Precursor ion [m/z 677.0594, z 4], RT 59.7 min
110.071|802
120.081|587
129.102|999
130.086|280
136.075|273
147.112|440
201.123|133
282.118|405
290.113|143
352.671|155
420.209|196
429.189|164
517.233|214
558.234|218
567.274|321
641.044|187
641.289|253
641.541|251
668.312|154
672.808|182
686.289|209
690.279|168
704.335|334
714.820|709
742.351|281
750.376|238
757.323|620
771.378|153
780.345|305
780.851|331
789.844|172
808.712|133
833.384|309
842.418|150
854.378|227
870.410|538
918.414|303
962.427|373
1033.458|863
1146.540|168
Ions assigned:
y1-H2O+: 129.10
y9+: 1033.46
immonium H: 110.07
b13++: 714.82
b7+: 757.32
immonium F: 120.08
b8+: 870.41
y1+: 147.11
b3+: 282.12
y8+: 962.43
y6+: 704.34
b14++ iso1: 780.85
y5+: 567.27
y7+: 833.38
b14++: 780.35
y16++: 918.41
y1-NH3+: 130.09
y22++++ iso1: 641.29
y22++++ iso2: 641.54
y15++: 854.38
b5+: 558.23
y9++: 517.23
b6+: 686.29
y4+: 420.21
y22++++: 641.04
precursor-NH3++++: 672.81
y14++: 789.84
y10+: 1146.54
b4+: 429.19
y6++: 352.67
a8+: 842.42
y21+++: 808.71
Putative peptide: SGHFEQAIKEGEDMIAEEHFGSEK
Certainty: 99%
Could also be: n/a
PTMs: none
Theoretical neutral mass: 2704.2075 Da
Intensity explained: 88%
Precursor neutral mass: 2704.208 Da
Order not fixed by the main ion series: S1-G2, G11-D13, G21-E23

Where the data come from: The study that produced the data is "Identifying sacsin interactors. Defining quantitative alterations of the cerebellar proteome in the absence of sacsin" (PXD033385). Species listed for the study: Homo sapiens and Mus musculus. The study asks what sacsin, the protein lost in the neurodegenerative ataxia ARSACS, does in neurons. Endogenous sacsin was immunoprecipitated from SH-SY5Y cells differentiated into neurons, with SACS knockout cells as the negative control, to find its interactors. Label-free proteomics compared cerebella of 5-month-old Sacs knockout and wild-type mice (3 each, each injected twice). Conditions of this sample: strain: C57BL/6; material: cerebellum; genotype: wild type; extract: whole tissue lysate (8 M urea); method: Orbitrap Exploris 480. Proteins were cut into peptides with trypsin. The peptide ions were fragmented by HCD.